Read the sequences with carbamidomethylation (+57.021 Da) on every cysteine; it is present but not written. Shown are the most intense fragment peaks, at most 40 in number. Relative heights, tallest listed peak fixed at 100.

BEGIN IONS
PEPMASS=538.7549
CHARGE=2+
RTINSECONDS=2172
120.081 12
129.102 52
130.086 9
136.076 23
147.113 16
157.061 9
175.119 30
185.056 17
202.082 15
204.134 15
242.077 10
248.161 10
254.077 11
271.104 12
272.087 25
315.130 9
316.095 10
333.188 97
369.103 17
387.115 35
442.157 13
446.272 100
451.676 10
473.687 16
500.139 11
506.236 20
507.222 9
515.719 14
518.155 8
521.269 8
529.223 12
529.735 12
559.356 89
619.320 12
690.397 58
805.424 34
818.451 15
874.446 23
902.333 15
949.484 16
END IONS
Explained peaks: 175.119 = y1 | 333.188 = y3 | 446.272 = y4 | 559.356 = y5 | 690.397 = y6 | 805.424 = y7 | 185.056 = b2 | 272.087 = b3 | 387.115 = b4 | 518.155 = b5 | 874.446 = y8-18 | 254.077 = b3-18 | 369.103 = b4-18 | 500.139 = b5-18 | 157.061 = a2
Plausible peptides:
- SN[Ammonia-loss]SDMLIGTR, 70%

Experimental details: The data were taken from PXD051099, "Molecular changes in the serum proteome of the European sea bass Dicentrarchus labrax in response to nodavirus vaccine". The sample was obtained from Dicentrarchus labrax. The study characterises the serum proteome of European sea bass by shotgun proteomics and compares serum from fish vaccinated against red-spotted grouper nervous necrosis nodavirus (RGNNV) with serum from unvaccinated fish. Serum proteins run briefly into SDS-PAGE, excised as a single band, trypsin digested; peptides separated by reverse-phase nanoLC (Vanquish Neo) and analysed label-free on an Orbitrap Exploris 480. Recorded for this sample: material: blood serum. The proteins were cleaved with trypsin. The instrument in this experiment was Orbitrap Exploris 480.